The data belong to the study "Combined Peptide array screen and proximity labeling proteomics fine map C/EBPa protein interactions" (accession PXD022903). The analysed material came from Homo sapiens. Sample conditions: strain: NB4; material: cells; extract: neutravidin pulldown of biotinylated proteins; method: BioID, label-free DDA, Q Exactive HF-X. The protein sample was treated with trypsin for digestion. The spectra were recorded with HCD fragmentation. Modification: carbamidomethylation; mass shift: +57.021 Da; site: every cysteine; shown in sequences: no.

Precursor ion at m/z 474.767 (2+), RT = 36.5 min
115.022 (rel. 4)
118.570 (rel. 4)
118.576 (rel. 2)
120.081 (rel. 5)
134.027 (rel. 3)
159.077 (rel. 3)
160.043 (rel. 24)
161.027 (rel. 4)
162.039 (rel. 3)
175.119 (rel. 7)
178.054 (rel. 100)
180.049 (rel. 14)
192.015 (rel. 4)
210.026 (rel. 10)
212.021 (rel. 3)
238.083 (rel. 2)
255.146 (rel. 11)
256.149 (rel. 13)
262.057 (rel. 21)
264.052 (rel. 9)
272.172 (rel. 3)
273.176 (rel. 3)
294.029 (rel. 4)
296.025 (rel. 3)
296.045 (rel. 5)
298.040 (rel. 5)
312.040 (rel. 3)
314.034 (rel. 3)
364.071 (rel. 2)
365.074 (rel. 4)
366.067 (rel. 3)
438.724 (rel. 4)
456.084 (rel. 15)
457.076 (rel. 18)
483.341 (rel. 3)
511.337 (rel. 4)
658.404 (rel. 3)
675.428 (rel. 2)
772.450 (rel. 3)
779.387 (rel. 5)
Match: LRQIFNGT, probability 60%
Assignments: {"511.337": "b4", "658.404": "b5", "772.450": "b6", "159.077": "y2-H2O", "483.341": "a4", "120.081": "imm F"}